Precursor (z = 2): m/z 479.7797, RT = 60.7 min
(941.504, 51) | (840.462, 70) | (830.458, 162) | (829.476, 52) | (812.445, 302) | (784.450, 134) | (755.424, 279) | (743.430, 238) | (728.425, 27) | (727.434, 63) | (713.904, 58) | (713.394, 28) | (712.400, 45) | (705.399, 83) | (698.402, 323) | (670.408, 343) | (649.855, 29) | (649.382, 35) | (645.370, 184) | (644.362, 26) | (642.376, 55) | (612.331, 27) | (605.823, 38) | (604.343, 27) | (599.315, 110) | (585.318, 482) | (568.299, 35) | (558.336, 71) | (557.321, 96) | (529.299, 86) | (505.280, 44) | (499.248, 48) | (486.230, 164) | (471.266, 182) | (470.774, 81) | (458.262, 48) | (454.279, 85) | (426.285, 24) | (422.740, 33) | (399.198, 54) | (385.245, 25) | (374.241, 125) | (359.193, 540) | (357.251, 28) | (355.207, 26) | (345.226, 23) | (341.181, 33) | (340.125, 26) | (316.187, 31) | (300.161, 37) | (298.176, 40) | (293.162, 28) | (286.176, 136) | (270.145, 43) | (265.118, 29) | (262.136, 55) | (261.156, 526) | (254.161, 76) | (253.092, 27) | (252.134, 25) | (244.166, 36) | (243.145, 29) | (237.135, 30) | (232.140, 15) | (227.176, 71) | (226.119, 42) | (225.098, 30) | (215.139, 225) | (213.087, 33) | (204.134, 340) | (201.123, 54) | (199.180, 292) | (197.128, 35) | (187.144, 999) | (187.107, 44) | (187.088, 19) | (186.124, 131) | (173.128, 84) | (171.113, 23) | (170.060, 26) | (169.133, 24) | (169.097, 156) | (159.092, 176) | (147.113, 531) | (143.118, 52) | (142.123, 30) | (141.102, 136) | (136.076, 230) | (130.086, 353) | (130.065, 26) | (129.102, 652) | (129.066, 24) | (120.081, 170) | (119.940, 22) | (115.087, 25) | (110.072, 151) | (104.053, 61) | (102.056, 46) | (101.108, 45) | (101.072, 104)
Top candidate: PRTVMIGGK
Estimated confidence: firm, 99%
Other candidates: nothing close
Mods: none
Cleavages seen: 7 of 8
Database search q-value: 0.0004
Residues whose order the peaks leave open: P1-R2
Fragment matches: 101.108 = imm K; 104.053 = imm M; 129.102 = y_1-H2O; 130.086 = y_1-NH3; 147.113 = y_1; 186.124 = y_2-H2O; 187.107 = y_2-NH3; 204.134 = y_2; 237.135 = b_2-NH3; 243.145 = y_3-H2O; 254.161 = b_2; 261.156 = y_3; 293.162 = b_5^2+; 355.207 = b_3; 374.241 = y_4; 422.740 = y_8-NH3^2+; 426.285 = a_4; 454.279 = b_4; 470.774 = precursor-H2O^2+; 471.266 = precursor-NH3^2+; 505.280 = y_5; 557.321 = a_5; 585.318 = b_5; 604.343 = y_6; 670.408 = a_6; 698.402 = b_6; 705.399 = y_7; 727.434 = a_7; 755.424 = b_7; 784.450 = a_8; 812.445 = b_8

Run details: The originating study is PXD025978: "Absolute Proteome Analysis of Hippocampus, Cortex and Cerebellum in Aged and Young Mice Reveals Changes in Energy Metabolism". The biological source of the sample is Mus musculus. Sample conditions: strain: C57BL/10J; extract: SDS lysate, MED FASP LysC and trypsin digest. The digesting enzyme was trypsin. Fragmentation was carried out by HCD, with Q Exactive HF as the instrument.